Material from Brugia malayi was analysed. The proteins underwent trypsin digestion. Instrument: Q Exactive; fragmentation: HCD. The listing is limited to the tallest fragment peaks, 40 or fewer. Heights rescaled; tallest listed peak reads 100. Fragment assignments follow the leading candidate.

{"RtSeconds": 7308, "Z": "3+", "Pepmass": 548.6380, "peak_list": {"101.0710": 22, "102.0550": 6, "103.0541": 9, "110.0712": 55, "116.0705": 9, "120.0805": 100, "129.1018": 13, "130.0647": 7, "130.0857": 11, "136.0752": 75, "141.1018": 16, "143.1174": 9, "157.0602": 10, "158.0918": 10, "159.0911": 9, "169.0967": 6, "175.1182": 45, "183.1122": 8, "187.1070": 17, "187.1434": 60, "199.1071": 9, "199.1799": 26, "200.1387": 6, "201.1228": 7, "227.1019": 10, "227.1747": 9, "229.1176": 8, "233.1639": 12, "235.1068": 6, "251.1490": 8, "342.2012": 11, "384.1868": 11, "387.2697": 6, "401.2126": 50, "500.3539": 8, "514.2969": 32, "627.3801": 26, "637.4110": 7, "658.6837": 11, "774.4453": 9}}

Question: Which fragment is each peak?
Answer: 120.0805 (immonium F) | 401.2126 (y(3)) | 175.1182 (y(1)) | 514.2969 (y(4)) | 627.3801 (y(5)) | 199.1799 (a(2)) | 384.1868 (y(3)-NH3) | 342.2012 (b(3)) | 227.1019 (PE internal) | 158.0918 (y(1)-NH3) | 199.1071 (PE-CO internal) | 774.4453 (y(6)) | 227.1747 (b(2)) | 229.1176 (LD internal) | 201.1228 (LD-CO internal) | 102.0550 (immonium E) | 235.1068 (SF internal)

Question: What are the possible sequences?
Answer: LLDVLDNSFIIPER (confidence 99%)

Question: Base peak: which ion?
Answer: Identity of m/z 120.0805: immonium F - the immonium ion of phenylalanine.

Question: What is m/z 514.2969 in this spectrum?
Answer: m/z 514.2969 corresponds to y(4), i.e. the last 4 residues (IPER), charge 1+.

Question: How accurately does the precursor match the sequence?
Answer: Using the theoretical m/z of 548.6383, one obtains an error of -0.5 ppm.